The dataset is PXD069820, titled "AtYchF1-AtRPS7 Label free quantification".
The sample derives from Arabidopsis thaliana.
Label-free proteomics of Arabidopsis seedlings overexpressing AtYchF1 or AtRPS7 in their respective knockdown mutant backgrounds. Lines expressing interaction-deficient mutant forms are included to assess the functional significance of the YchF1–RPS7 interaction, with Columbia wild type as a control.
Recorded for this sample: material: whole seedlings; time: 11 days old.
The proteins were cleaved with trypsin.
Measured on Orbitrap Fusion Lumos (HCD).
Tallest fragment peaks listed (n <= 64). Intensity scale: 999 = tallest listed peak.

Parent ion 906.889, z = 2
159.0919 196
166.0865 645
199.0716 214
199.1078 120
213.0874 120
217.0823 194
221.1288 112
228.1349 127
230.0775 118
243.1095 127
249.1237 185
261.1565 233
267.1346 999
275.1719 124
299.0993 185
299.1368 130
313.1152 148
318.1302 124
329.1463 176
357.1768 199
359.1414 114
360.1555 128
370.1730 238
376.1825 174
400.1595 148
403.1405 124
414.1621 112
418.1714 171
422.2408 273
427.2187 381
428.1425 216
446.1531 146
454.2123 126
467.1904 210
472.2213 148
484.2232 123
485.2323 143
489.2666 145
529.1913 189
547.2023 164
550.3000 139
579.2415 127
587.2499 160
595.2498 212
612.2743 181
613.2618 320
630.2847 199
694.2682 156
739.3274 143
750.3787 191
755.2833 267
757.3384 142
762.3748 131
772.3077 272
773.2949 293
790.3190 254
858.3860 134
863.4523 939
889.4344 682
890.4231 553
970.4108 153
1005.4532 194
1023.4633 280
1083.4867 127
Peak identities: y(1) 166.09, internal DGG 230.08, y(2)-H2O 249.12, y(2) 267.13, b(4)-H2O 299.14, internal SET 318.13, internal C[+57.0215]PT 359.14, b(5)-H2O 370.17, internal NQC[+57.0215] 403.14, internal PTID 427.22, internal C[+57.0215]PTI 472.22, y(6)-H2O 579.24, b(7)-H2O 612.27, b(7)-NH3 613.26, b(7) 630.28, y(7)-H2O 694.27, b(8)-H2O 772.31, b(8)-NH3 773.29, b(8) 790.32, b(10)-H2O 970.41, y(10)-H2O 1005.45, y(10) 1023.46, b(11)-H2O 1083.49
Rank 1: GTGTANQC[+57.0215]PTIDGGSETF
Certainty: tentative